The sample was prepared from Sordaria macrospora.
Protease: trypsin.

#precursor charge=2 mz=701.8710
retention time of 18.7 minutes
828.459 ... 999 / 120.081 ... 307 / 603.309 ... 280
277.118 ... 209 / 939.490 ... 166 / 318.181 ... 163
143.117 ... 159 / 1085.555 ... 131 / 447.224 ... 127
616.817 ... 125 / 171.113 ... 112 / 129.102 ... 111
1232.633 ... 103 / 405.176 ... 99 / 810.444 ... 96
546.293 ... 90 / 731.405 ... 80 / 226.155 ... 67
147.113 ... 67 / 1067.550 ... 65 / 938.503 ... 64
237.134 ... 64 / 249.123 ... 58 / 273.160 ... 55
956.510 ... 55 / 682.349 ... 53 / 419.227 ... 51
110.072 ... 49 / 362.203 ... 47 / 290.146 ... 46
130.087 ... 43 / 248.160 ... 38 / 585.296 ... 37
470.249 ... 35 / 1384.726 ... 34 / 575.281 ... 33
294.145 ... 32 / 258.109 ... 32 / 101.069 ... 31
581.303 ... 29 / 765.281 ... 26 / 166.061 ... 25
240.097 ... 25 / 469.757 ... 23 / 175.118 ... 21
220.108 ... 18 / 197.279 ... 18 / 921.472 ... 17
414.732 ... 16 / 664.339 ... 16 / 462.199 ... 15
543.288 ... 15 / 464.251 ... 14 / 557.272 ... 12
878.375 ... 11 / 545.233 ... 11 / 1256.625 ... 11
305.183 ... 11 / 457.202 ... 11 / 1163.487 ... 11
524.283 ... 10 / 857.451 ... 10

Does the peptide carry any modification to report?
No modifications to list.

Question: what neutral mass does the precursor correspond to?
Computed: 1401.727 Da. Method: (m/z − 1.00728) × 2.

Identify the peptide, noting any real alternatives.
1. GIFEQPKGPSGGTK	confident

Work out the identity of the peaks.
imm(F) = 120.081, y1-H2O = 129.102, y1-NH3 = 130.087, a2 = 143.117, y1 = 147.113, b2 = 171.113, PK internal = 226.155, EQ-H2O internal = 240.097, y2 = 248.160, FE-CO internal = 249.123, EQ internal = 258.109, FE internal = 277.118, y3 = 305.183, b3 = 318.181, y4 = 362.203, FEQ internal = 405.176, y9²⁺ = 414.732, a4 = 419.227, b4 = 447.224, y10-H2O²⁺ = 469.757, y10-NH3²⁺ = 470.249, PKGPSG internal = 524.283, y11²⁺ = 543.288, y6 = 546.293, b5-H2O = 557.272, b5 = 575.281, y7-H2O = 585.296, y7 = 603.309, y12²⁺ = 616.817, y8 = 731.405, y9-H2O = 810.444, y9 = 828.459, b8 = 857.451, y10-H2O = 938.503, y10-NH3 = 939.490, y10 = 956.510, y11-H2O = 1067.550, y11 = 1085.555, y12 = 1232.633, b13 = 1256.625

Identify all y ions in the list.
y1, y2, y3, y4, y6, y7, y8, y9, y10, y11 and y12.